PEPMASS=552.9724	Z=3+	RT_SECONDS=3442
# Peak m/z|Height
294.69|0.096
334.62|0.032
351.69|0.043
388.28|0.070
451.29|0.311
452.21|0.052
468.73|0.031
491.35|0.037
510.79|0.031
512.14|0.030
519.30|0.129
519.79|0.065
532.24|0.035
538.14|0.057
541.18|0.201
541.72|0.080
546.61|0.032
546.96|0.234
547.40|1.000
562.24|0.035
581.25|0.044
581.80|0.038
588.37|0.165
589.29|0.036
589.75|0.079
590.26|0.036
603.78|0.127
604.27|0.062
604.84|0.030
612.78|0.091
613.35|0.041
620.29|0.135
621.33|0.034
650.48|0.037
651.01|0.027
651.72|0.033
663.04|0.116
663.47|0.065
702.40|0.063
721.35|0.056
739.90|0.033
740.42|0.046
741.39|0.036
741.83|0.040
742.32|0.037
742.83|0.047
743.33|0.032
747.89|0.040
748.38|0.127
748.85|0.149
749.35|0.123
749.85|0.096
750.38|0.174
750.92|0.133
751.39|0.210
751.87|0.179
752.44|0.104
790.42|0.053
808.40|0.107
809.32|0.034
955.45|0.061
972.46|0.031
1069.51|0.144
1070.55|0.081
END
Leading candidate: [TMTpro]-WETSFNHK[TMTpro] (99%)
PTMs: a TMTpro tag on the N-terminus and a TMTpro tag on K8 | Error: +2.2 ppm | Share of listed intensity explained: 46% | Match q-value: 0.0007 | Measured neutral mass: 1655.895 Da | Stretches of unproven order: none
Assignments: 294.69 = y2++ | 351.69 = y3++ | 451.29 = y1+ | 452.21 = y1+ 13C | 468.73 = y5++ | 491.35 = b1+ | 519.30 = y6++ | 547.40 = precursor-H2O+++ | 588.37 = y2+ | 589.29 = y2+ 13C | 603.78 = b7++ | 620.29 = b2+ | 621.33 = b2+ 13C | 702.40 = y3+ | 721.35 = b3+ | 790.42 = b4-H2O+ | 808.40 = b4+ | 809.32 = b4+ 13C | 955.45 = b5+ | 1069.51 = b6+ | 1070.55 = b6+ 13C

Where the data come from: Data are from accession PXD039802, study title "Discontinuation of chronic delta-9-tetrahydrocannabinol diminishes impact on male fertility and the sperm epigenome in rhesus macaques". The sample material stems from Macaca mulatta. Conditions of this sample: run type: fraction series; material: seminal fluid; mixed conditions: pre-THC, moderate THC, heavy THC and post-discontinuation samples plus pooled reference. Protease for the digest: trypsin. Acquisition instrument: Orbitrap Fusion. Low-resolution MS/MS; allow 0.5 m/z on fragment masses.